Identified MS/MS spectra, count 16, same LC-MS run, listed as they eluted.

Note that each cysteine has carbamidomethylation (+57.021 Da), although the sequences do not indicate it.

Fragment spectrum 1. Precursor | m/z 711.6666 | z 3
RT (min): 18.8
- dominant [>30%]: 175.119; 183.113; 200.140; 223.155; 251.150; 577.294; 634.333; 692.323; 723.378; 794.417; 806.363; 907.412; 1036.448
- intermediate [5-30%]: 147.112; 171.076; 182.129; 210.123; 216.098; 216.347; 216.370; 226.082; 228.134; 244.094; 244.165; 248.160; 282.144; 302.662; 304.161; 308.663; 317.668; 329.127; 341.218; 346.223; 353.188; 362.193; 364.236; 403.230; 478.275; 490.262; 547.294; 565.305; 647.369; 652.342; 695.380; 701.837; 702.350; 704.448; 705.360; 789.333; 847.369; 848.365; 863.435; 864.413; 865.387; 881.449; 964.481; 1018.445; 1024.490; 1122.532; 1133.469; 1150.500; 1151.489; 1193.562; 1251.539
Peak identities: {"y1": 175.12, "internal-TN": 216.10, "a2": 223.16, "internal-NE-H2O": 226.08, "internal-LGG": 228.13, "internal-NE": 244.09, "b2": 251.15, "y2": 304.16, "b7-H2O++": 317.67, "internal-LLGG": 341.22, "b3-H2O": 346.22, "b8-H2O++": 353.19, "b8++": 362.19, "b3": 364.24, "y3": 403.23, "b5": 478.28, "y4": 490.26, "b6-H2O": 547.29, "b6": 565.31, "y5": 577.29, "b7-H2O": 634.33, "b7": 652.34, "y6": 692.32, "a8": 695.38, "b8-H2O": 705.36, "b8": 723.38, "y7-NH3": 789.33, "b9": 794.42, "y7": 806.36, "y17-H2O++": 847.37, "b10-H2O": 863.44, "b18++": 865.39, "b10": 881.45, "y8": 907.41, "b11-H2O": 964.48, "y9-H2O": 1018.45, "y9": 1036.45, "y10-NH3": 1133.47, "y10": 1150.50, "y11": 1251.54}
Putative IDs:
1. HLLGGSSAASTNETNDSSVER selected as M+1 (prob. 99%)
Chemical formula: C84H138N28O37
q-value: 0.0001
Protein: DNA binding SAP (EmuJ_001144550, A0A068YFU4)

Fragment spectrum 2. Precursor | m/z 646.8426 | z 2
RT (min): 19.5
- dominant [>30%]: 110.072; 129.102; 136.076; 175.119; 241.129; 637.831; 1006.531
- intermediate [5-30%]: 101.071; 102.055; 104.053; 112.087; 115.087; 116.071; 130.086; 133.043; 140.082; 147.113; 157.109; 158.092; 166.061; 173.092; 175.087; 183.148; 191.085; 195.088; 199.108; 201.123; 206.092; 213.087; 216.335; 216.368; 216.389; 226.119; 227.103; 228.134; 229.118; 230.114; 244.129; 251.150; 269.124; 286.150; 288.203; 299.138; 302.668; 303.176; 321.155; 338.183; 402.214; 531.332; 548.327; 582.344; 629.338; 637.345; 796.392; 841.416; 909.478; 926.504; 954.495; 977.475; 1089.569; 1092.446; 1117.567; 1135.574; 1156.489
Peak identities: {"imm. E": 102.06, "imm. R-NH3": 112.09, "imm. Y": 136.08, "y1-H2O": 157.11, "y1-NH3": 158.09, "y1": 175.12, "internal-EP-CO": 199.11, "internal-LS": 201.12, "internal-EP": 227.10, "internal-NI": 228.13, "b2-NH3": 269.12, "b2": 286.15, "y2-NH3": 321.16, "y2": 338.18, "p-NH3++": 637.83, "y7": 796.39, "b8": 841.42, "y8": 909.48, "a9": 926.50, "b9": 954.50, "y9": 1006.53, "a10": 1089.57, "b10": 1117.57, "y10": 1135.57}
Putative IDs:
1. REPLSSGNIYR selected as M+1 (prob. 99%)
Chemical formula: C55H90N18O18
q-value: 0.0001
Protein: Fibrillin 2 (EmuJ_001054000, A0A068YKN2)

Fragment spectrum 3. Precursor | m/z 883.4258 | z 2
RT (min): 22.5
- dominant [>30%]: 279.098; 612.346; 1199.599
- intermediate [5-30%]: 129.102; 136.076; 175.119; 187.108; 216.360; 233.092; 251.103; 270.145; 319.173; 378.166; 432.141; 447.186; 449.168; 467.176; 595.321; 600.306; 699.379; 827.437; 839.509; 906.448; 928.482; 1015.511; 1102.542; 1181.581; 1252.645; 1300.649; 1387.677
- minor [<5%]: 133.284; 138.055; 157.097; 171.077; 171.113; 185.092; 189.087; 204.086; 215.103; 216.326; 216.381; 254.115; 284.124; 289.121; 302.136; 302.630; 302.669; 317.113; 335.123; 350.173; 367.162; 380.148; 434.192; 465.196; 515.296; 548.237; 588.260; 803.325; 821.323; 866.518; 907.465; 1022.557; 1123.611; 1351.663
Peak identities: {"internal-VG-CO": 129.10, "imm. Y": 136.08, "internal-VG": 157.10, "internal-ST-H2O": 171.08, "y1": 175.12, "internal-PS": 185.09, "internal-VS": 187.11, "internal-ST": 189.09, "internal-DV": 215.10, "a2": 251.10, "b2": 279.10, "internal-DVS-H2O": 284.12, "internal-DVS": 302.14, "y3": 319.17, "a3": 350.17, "b3": 378.17, "b4-H2O": 447.19, "b4": 465.20, "y5": 515.30, "b5-H2O": 548.24, "internal-PSSTQS": 588.26, "y6-NH3": 595.32, "y12++": 600.31, "y6": 612.35, "y7": 699.38, "y8": 827.44, "y9": 928.48, "y10": 1015.51, "y11": 1102.54, "y12-H2O": 1181.58, "y12": 1199.60, "y13": 1300.65, "y14": 1387.68}
Putative IDs:
1. YDVSTPSSTQSPPVGSR selected as M+1 (prob. 99%)
Chemical formula: C74H117N21O29
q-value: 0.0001
Protein: Host cell factor 1 (EmuJ_000836500, A0A068YEI7)

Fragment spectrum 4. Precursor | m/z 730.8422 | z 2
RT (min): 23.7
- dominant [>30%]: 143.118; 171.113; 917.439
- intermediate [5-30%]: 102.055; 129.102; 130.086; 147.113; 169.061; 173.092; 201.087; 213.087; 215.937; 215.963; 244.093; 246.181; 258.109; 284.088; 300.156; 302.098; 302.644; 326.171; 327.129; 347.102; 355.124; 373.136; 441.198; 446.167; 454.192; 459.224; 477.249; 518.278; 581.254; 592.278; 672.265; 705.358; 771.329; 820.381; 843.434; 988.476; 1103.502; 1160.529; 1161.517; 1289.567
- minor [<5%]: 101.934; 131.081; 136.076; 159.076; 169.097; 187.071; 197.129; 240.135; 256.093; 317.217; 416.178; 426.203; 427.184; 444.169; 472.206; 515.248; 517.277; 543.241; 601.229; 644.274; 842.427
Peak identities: {"imm. E": 102.06, "y1-H2O": 129.10, "y1-NH3": 130.09, "a2": 143.12, "y1": 147.11, "internal-EG-CO": 159.08, "internal-EG-H2O": 169.06, "internal-AP": 169.10, "b2": 171.11, "internal-AE-CO": 173.09, "internal-EG": 187.07, "internal-AE": 201.09, "internal-PD": 213.09, "internal-GDA": 244.09, "y2": 246.18, "internal-AEG": 258.11, "internal-EGD-H2O": 284.09, "b3": 300.16, "internal-EGD": 302.10, "y3": 317.22, "internal-PDI": 326.17, "internal-DCA": 347.10, "internal-AEGD": 373.14, "internal-PDID": 441.20, "internal-DCAV": 446.17, "b5-H2O": 454.19, "y8++": 459.22, "b5": 472.21, "y4": 477.25, "a6": 515.25, "b6": 543.24, "y5": 592.28, "internal-PDIDC": 601.23, "internal-PDIDCA": 672.27, "y6": 705.36, "y7": 820.38, "y8": 917.44, "y9": 988.48, "y10": 1103.50, "y11": 1160.53, "y12": 1289.57}
Putative IDs:
1. VAEGDAPDIDCAVK selected as M+1 (prob. 99%)
Chemical formula: C60H98N16O24S
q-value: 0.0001
Protein: Aldehyde dehydrogenase mitochondrial (EmuJ_000389100, A0A068Y3K4)

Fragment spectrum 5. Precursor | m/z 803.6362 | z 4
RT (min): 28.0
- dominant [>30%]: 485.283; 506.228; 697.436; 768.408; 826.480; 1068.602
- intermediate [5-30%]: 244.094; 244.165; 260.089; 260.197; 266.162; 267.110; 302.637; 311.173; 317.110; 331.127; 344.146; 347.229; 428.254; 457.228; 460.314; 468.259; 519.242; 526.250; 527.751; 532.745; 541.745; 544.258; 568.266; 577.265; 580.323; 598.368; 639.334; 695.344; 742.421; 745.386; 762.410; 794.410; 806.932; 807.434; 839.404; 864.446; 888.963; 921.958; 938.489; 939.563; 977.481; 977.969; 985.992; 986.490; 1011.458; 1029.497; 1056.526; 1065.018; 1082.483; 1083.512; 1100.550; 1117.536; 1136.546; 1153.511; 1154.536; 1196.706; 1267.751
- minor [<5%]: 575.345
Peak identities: {"internal-QD": 244.09, "internal-N[Deamidated]GS": 260.09, "b2": 266.16, "internal-PNV": 311.17, "internal-N[Deamidated]GSG": 317.11, "internal-SQD": 331.13, "y4-NH3": 468.26, "y4": 485.28, "b10++": 506.23, "b11-H2O++": 532.75, "b11++": 541.75, "b12-H2O++": 568.27, "b12++": 577.27, "b5": 580.32, "y5": 598.37, "b6": 695.34, "y6": 697.44, "y13++": 742.42, "y14++": 806.93, "y14++ 13C": 807.43, "y7": 826.48, "b8": 839.40, "y15++": 864.45, "y16++": 921.96, "y8": 939.56, "y17-NH3++": 977.48, "y17++": 985.99, "y17++ 13C": 986.49, "b10": 1011.46, "y18++": 1029.50, "y19-NH3++": 1056.53, "y19++": 1065.02, "y9": 1068.60, "b11": 1082.48, "y20++": 1100.55, "b12": 1153.51, "y10": 1196.71, "y11": 1267.75}
Putative IDs:
1. HKSQVN[Deamidated]GSGDAASQDDESEAKELEVIPNVR selected as M+1 (prob. 90%)
Chemical formula: C131H212N40O54

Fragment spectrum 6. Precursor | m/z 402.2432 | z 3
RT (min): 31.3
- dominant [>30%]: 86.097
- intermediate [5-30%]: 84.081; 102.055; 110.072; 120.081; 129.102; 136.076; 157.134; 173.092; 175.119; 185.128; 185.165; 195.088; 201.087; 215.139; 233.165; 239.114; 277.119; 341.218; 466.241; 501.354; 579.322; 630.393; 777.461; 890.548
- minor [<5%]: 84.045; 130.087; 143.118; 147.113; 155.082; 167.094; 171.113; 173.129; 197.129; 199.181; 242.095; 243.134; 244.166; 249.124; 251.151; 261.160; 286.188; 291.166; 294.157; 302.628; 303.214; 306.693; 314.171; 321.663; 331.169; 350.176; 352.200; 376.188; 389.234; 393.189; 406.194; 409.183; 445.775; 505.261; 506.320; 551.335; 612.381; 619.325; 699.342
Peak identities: {"imm. E-H2O": 84.05, "imm. K-NH3": 84.08, "imm. L/I": 86.10, "imm. E": 102.06, "imm. F": 120.08, "a2": 157.13, "internal-AE-CO": 173.09, "y1": 175.12, "b2": 185.13, "internal-AE": 201.09, "internal-EL-CO": 215.14, "internal-LF-CO": 233.17, "internal-EL": 243.13, "internal-FE-CO": 249.12, "internal-LF": 261.16, "internal-FE": 277.12, "y2-NH3": 286.19, "y2": 303.21, "y5-H2O++": 306.69, "b3": 314.17, "internal-FEV": 376.19, "y6++": 389.23, "y7++": 445.78, "y4": 501.35, "y5-H2O": 612.38, "y5": 630.39, "y6": 777.46, "y7": 890.55}
Putative IDs:
1. IAELFEVVKR selected as M+1 (prob. 99%)
Chemical formula: C56H94N14O15
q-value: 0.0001
Protein: Dynactin subunit (EmuJ_000871600, A0A068YCT6)

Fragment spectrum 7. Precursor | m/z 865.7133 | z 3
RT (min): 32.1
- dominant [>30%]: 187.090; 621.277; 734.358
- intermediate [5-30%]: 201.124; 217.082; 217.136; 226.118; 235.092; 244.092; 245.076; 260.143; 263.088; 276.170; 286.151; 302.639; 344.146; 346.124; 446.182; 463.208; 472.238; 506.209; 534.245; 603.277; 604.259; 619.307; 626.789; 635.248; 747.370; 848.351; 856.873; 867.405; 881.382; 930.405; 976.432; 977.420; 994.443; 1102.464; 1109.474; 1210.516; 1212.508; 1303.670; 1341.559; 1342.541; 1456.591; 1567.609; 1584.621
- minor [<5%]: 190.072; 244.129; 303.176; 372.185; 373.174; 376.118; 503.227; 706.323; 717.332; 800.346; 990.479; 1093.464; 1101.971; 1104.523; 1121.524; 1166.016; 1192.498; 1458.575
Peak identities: {"b3-H2O++": 187.09, "internal-LS": 201.12, "internal-TD": 217.08, "a2": 235.09, "internal-QD": 244.09, "internal-KD": 244.13, "b2-H2O": 245.08, "internal-MK": 260.14, "b2": 263.09, "internal-FK": 276.17, "y2-NH3": 286.15, "y2": 303.18, "internal-DEV": 344.15, "internal-TDE": 346.12, "internal-KQD": 372.19, "b3-H2O": 373.17, "internal-DEM": 376.12, "y3-NH3": 446.18, "y3": 463.21, "internal-KDEV": 472.24, "internal-KQDM": 503.23, "b4": 506.21, "y4": 534.25, "y5-NH3": 604.26, "y5": 621.28, "b10++": 626.79, "b5": 635.25, "y6-NH3": 717.33, "y6": 734.36, "b13++": 800.35, "y14-NH3++": 848.35, "y14++": 856.87, "b7": 881.38, "y8-H2O": 976.43, "y8-NH3": 977.42, "y8": 994.44, "y18-NH3++": 1093.46, "y18++": 1101.97, "y18++ 13C": 1102.46, "y9": 1109.47, "y19++": 1166.02, "y10-H2O": 1192.50, "y10": 1210.52, "y11": 1341.56, "y12": 1456.59, "y13-NH3": 1567.61, "y13": 1584.62}
Putative IDs:
1. MMKDEVFKQDMTDEMLSACQR selected as M+2 (prob. 99%)
Chemical formula: C105H173N29O37S5
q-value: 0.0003
Protein: Dynein light chain (EmuJ_000683300, A0A068YAT4)

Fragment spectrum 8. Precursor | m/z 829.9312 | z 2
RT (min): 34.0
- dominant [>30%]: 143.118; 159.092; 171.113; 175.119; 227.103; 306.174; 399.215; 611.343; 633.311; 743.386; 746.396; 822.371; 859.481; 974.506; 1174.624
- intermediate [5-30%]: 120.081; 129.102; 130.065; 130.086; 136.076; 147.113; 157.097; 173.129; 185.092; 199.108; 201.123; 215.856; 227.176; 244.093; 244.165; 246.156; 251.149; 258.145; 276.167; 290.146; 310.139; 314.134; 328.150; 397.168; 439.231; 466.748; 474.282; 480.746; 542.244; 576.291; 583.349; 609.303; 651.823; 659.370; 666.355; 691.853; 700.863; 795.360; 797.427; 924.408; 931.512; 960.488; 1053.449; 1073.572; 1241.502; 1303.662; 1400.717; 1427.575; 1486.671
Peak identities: {"imm. Y": 136.08, "a2": 143.12, "b2": 171.11, "y1": 175.12, "b3": 258.15, "y2": 276.17, "internal-PET-H2O": 310.14, "internal-SPE": 314.13, "internal-PET": 328.15, "y3": 439.23, "internal-PETVD": 542.24, "y4": 576.29, "y5": 633.31, "b13++": 691.85, "y12++": 700.86, "y6": 746.40, "y7": 859.48, "y8": 974.51, "y9": 1073.57, "y10": 1174.62, "y11": 1303.66, "y12": 1400.72}
Putative IDs:
1. GLSPETVDLIGHYTR selected as M+1 (prob. 99%)
Chemical formula: C73H116N20O24
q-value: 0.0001
Protein: histidine--tRNA ligase (EmuJ_001008100, A0A068YCT0)

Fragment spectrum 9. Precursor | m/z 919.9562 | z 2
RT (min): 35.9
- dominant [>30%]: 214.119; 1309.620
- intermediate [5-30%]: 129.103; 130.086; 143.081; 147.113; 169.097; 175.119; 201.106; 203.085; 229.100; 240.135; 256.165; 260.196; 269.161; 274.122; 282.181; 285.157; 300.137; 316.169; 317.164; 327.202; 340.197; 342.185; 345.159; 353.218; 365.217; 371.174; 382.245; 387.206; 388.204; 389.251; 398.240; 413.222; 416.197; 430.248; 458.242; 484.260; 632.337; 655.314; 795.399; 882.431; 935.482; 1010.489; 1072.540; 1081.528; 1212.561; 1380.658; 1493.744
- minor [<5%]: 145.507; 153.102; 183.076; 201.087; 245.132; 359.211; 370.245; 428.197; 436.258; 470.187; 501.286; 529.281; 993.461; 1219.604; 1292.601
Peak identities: {"b2": 143.08, "internal-AP": 169.10, "y1": 175.12, "internal-PM-CO": 201.11, "internal-AM": 203.09, "b3": 214.12, "internal-PM": 229.10, "internal-ML": 245.13, "internal-AAM": 274.12, "internal-LAP": 282.18, "internal-APM": 300.14, "internal-AML": 316.17, "a4": 317.16, "b4": 345.16, "internal-APMA": 371.17, "internal-AAML": 387.21, "y3": 389.25, "internal-MLAP": 413.22, "internal-PMAQ": 428.20, "a5": 430.25, "b5": 458.24, "a6": 501.29, "b6": 529.28, "y6": 632.34, "y12++": 655.31, "y7": 795.40, "y8": 882.43, "y9-NH3": 993.46, "y9": 1010.49, "y10": 1081.53, "y11": 1212.56, "y12-NH3": 1292.60, "y12": 1309.62, "y13": 1380.66, "y14": 1493.74}
Putative IDs:
1. AAAMLAPMAQSYGADLTR selected as M+1 (prob. 99%)
Chemical formula: C78H128N22O25S2
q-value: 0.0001
Protein: Integrin linked protein kinase (EmuJ_000954100, A0A068YEV4)

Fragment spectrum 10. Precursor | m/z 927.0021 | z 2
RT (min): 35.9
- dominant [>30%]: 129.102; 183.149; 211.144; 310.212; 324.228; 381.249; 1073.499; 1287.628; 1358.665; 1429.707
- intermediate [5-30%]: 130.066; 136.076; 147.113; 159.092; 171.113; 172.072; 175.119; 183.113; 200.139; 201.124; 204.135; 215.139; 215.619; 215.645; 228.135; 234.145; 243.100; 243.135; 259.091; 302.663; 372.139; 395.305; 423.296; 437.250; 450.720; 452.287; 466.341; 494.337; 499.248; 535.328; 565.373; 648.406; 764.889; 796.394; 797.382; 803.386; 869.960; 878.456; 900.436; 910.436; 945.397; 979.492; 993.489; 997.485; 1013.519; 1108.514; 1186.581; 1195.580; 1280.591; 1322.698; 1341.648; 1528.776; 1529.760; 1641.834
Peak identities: {"y1-H2O": 129.10, "imm. Y": 136.08, "y1": 147.11, "internal-VA": 171.11, "a2": 183.15, "y2": 204.14, "b2": 211.14, "internal-TI": 215.14, "internal-PIV": 310.21, "b3": 324.23, "internal-PIVA": 381.25, "a4": 395.31, "b4": 423.30, "internal-PIVAA": 452.29, "a5": 466.34, "b5": 494.34, "b6": 565.37, "b7-H2O": 648.41, "y14++": 764.89, "y7": 796.39, "y16++": 869.96, "y8": 910.44, "y9": 1073.50, "y10": 1186.58, "y11": 1287.63, "y12-NH3": 1341.65, "y12": 1358.67, "y13": 1429.71, "y14": 1528.78}
Putative IDs:
1. LPIVAATIYNSSFRDGK selected as M+1 (prob. 99%)
Chemical formula: C84H134N22O25
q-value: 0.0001
Protein: Citrate synthase (EmuJ_001028500, A0A068YK77)

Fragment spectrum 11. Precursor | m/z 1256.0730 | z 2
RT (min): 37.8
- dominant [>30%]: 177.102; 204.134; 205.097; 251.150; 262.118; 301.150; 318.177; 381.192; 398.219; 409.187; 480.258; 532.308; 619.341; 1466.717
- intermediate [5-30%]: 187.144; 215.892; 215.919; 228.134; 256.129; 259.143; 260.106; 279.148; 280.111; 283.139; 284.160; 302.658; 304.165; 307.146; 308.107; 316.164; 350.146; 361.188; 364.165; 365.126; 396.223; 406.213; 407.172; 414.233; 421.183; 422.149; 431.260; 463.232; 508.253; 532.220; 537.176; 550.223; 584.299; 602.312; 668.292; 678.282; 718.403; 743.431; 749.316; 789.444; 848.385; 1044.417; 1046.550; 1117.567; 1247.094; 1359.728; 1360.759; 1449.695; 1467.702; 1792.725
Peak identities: {"a2": 177.10, "y2": 204.13, "b2": 205.10, "internal-LN": 228.13, "internal-VC": 260.11, "b3": 262.12, "internal-CF-CO": 280.11, "y3-NH3": 301.15, "internal-GFV": 304.17, "internal-CF": 308.11, "y3": 318.18, "internal-PDH": 350.15, "a4": 381.19, "internal-FVC": 407.17, "b4": 409.19, "y4-NH3": 414.23, "internal-PDHA": 421.18, "internal-CFN": 422.15, "y4": 431.26, "a5": 480.26, "b5": 508.25, "y5": 532.31, "internal-CFND": 537.18, "internal-PDHAE": 550.22, "y6-NH3": 602.31, "y6": 619.34, "b6": 668.29, "internal-PDHAEQ": 678.28, "y7": 718.40, "y8": 789.44, "b9": 1044.42, "y10": 1046.55, "y11": 1117.57, "y14-NH3": 1449.70, "y14": 1466.72, "b16": 1792.73}
Putative IDs:
1. GFGFVCFNDPDHAEQAVSTLNGK selected as M+1 (prob. 99%)
Chemical formula: C110H160N30O36S
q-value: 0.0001
Protein: Polyadenylate-binding protein (EmuJ_000689000, A0A068YAR2)

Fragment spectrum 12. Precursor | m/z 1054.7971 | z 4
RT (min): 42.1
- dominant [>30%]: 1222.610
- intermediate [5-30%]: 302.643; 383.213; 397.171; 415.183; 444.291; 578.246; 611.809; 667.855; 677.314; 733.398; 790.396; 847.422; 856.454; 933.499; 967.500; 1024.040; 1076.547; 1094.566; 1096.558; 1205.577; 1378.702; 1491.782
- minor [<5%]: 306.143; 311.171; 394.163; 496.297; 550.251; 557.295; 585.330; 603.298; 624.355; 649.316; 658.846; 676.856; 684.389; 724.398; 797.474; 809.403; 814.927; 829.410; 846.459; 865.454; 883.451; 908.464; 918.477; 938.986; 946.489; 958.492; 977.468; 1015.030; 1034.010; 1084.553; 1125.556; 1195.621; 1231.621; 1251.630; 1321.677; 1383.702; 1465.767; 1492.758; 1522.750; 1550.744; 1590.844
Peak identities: {"internal-TFG": 306.14, "y3": 383.21, "internal-TEY": 394.16, "internal-PSTE": 415.18, "y4": 496.30, "internal-PSTEY": 578.25, "b5": 585.33, "y11-NH3++": 603.30, "y11++": 611.81, "y5": 624.36, "b12-H2O++": 667.86, "b12++": 676.86, "internal-PSTEYV": 677.31, "b6": 684.39, "b13-H2O++": 724.40, "b13++": 733.40, "b7": 797.47, "b14++": 814.93, "b15-H2O++": 856.45, "b15++": 865.45, "y7": 883.45, "b24+++": 908.46, "b16++": 938.99, "b17-H2O++": 958.49, "b17++": 967.50, "b18-H2O++": 1015.03, "b18++": 1024.04, "y20++": 1084.55, "y10": 1125.56, "y11-NH3": 1205.58, "y11": 1222.61, "y12": 1321.68, "y13": 1378.70, "y14": 1491.78, "y15": 1590.84}
Putative IDs:
1. LVDKEVITHDTTLYTFGLPSTEYVLGVPAGNCVQLHAR selected as M+2 (prob. 99%)
Chemical formula: C189H297N49O58S
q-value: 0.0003
Protein: NADH cytochrome b5 reductase 3 (EmuJ_000865900, A0A068YCN9)

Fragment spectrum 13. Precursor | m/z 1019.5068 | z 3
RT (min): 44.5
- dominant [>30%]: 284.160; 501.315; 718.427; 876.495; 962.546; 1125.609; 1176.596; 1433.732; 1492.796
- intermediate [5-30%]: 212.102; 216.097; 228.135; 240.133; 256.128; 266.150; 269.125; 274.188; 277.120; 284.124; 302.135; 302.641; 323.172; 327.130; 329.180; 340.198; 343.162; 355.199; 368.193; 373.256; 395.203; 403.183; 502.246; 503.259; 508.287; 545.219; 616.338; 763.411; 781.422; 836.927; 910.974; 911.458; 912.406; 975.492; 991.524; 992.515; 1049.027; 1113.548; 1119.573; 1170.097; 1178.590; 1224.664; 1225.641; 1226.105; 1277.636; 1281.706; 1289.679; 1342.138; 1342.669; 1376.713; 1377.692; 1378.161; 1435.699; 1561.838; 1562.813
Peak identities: {"internal-SQ": 216.10, "internal-QV": 228.14, "y2": 274.19, "internal-EF": 277.12, "internal-TAE-H2O": 284.12, "b3-H2O": 284.16, "internal-TAE": 302.14, "internal-SQL": 329.18, "internal-DQV": 343.16, "b4-H2O": 355.20, "y3": 373.26, "internal-TTAE": 403.18, "y4": 501.32, "b5": 502.25, "y5": 616.34, "y6": 763.41, "y14++": 781.42, "y15-NH3++": 836.93, "y7": 876.50, "y16++": 910.97, "y17++": 975.49, "y8": 991.52, "y18++": 1049.03, "y19++": 1113.55, "y9": 1119.57, "y20++": 1170.10, "y10": 1176.60, "y22++": 1277.64, "y11": 1289.68, "b24++": 1342.14, "y12": 1376.71, "y24++": 1377.69, "y13": 1433.73, "y14": 1561.84}
Putative IDs:
1. VTTAESQLEFEMQKGSLGQDLFDQVVR selected as M+1 (prob. 99%)
Chemical formula: C132H211N35O46S
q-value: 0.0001
Protein: Antigen II/3 (elp, Q05768)

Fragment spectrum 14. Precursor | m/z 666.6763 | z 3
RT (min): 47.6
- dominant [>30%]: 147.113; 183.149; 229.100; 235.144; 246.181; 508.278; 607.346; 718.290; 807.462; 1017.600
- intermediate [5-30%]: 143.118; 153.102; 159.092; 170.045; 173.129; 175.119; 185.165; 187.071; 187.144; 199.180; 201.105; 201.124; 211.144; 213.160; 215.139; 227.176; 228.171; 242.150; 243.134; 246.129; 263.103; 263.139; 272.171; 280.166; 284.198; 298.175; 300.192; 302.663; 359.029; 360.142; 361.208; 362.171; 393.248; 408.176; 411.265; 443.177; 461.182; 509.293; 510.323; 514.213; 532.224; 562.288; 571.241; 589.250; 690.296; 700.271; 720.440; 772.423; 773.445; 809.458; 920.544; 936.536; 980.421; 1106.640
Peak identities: {"y1": 147.11, "y2-H2O": 228.17, "a2": 235.14, "y4-NH3++": 246.13, "y2": 246.18, "b2": 263.14, "internal-PIS-H2O": 280.17, "internal-PIS": 298.18, "internal-SLV": 300.19, "internal-PMM": 360.14, "y3": 361.21, "internal-VFD": 362.17, "y4": 508.28, "internal-PMMTA": 532.22, "internal-PMMTAG": 589.25, "y5": 607.35, "y7": 807.46, "y8": 920.54, "b9": 980.42, "y9": 1017.60}
Putative IDs:
1. VYPMMTAGEPISLVFDVK selected as M+1 (prob. 99%)
Chemical formula: C92H145N19O26S2
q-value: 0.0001
Protein: Glycoside hydrolase subgroup catalytic core (EmuJ_000059500, A0A087VXG1)

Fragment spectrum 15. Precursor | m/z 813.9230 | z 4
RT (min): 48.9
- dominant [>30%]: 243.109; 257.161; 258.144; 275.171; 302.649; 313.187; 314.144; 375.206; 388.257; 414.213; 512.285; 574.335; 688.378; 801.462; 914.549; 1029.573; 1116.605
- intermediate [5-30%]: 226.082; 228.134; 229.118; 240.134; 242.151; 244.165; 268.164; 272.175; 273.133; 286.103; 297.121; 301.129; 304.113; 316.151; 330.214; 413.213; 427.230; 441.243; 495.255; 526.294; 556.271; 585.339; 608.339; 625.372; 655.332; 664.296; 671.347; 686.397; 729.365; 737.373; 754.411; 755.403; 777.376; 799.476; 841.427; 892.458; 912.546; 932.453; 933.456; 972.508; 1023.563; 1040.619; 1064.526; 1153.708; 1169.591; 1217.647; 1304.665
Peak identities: {"internal-LN": 228.13, "internal-LD": 229.12, "internal-QL": 242.15, "internal-NQ": 243.11, "y2-H2O": 257.16, "y2-NH3": 258.14, "internal-NW-CO": 273.13, "y2": 275.17, "internal-ESS-H2O": 286.10, "internal-NW": 301.13, "internal-ESS": 304.11, "b3": 313.19, "internal-NQA": 314.14, "internal-SDL": 316.15, "y3": 388.26, "internal-VNQA": 413.21, "internal-LNW": 414.21, "internal-NQAL": 427.23, "b4": 441.24, "b5-NH3": 495.26, "b5": 512.29, "y4": 574.34, "b6-NH3": 608.34, "b6": 625.37, "y5-NH3": 671.35, "y5": 688.38, "b7-NH3": 737.37, "b7": 754.41, "y6": 801.46, "b8": 841.43, "y7": 914.55, "y8": 1029.57, "y9": 1116.61, "y10": 1217.65, "y11": 1304.67}
Putative IDs:
1. VVNQALESSQLLDKYEQSTSDLLNWIQK selected as M+3 (prob. 95%)
Chemical formula: C143H229N37O49
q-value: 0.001
Protein: Spectrin beta chain (EmuJ_000849000, A0A068YF82)

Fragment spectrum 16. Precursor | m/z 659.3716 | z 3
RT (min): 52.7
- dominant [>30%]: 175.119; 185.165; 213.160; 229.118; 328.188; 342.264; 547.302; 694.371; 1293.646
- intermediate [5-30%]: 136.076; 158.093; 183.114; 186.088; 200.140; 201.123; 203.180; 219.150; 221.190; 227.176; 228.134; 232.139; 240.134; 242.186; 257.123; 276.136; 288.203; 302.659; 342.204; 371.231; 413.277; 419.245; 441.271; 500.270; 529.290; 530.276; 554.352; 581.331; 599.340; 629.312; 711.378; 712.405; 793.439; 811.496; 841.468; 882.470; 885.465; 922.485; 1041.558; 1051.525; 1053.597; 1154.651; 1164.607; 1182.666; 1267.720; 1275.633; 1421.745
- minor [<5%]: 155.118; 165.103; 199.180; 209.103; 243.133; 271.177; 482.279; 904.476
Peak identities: {"y1-NH3": 158.09, "y1": 175.12, "a2": 185.17, "internal-LL-CO": 199.18, "internal-DL-CO": 201.12, "b2": 213.16, "internal-LL": 227.18, "internal-DL": 229.12, "internal-LK": 242.19, "internal-EL": 243.13, "y2-NH3": 271.18, "internal-FQ": 276.14, "y2": 288.20, "b3": 328.19, "internal-DLL": 342.20, "internal-LKE": 371.23, "a4": 413.28, "y3": 419.25, "b4": 441.27, "internal-KELE": 500.27, "y4-H2O": 529.29, "y4-NH3": 530.28, "y4": 547.30, "b5": 554.35, "y5": 694.37, "y11++": 711.38, "y6": 793.44, "b7": 811.50, "y7-H2O": 904.48, "y7": 922.49, "y8": 1051.53, "y9": 1164.61, "b10": 1182.67, "y10-H2O": 1275.63, "y10": 1293.65, "y11": 1421.75}
Putative IDs:
1. LVDLLKELEEVFQMLR selected as M+1 (prob. 99%)
Chemical formula: C90H151N21O26S
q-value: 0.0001

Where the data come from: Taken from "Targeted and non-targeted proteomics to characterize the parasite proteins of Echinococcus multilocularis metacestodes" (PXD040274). Sample species: Echinococcus multilocularis. Sample conditions: material: metacestode vesicle tissue; method: nanoLC C18, Q Exactive, data-dependent label-free. Digestion of the proteins employed trypsin. Precursor fragmentation: HCD.